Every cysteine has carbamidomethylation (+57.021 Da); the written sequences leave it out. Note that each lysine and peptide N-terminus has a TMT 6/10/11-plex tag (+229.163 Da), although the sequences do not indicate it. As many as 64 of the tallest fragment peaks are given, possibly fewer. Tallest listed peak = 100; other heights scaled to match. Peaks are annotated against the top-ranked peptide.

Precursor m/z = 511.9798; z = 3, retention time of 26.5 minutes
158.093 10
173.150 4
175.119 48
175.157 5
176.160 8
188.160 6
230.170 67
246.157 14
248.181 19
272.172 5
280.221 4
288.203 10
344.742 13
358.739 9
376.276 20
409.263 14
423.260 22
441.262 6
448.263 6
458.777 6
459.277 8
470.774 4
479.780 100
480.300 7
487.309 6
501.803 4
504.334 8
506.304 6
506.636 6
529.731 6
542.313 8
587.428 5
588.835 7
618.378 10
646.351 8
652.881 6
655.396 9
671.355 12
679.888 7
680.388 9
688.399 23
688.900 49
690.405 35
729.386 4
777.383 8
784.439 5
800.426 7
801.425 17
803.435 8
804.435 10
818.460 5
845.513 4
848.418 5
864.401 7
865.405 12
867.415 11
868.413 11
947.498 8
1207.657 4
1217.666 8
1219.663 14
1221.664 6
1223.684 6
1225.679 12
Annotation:
* 376.276 = y1
* 504.334 = y2
* 618.378 = y3
* 818.460 = y5
* 947.498 = y6
* 587.428 = b1
* 358.739 = b2++
* 845.513 = b3
* 423.260 = b3++
* 458.777 = b4++
* 487.309 = y2-NH3
* 801.425 = y5-NH3
* 506.304 = prec-NH3+++
* 230.170 = intact tag
* 506.636 = prec-NH3+++ isotope
Suggested sequence: KEEANQK
Assignment confidence: 99%
Theoretical neutral mass: 1532.9131 Da
Mass error: +2.9 ppm
Explained intensity: 24%
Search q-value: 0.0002
Residues the ladder does not order: none

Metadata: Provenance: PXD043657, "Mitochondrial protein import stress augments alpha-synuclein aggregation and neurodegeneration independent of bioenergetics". The sample was taken from Mus musculus. Recorded for this sample: material: spinal cord, Triton X-100 insoluble fraction; extract: 0.5% Triton X-100 insoluble fraction. The proteins had been digested by trypsin. MS instrument: Orbitrap Fusion Lumos.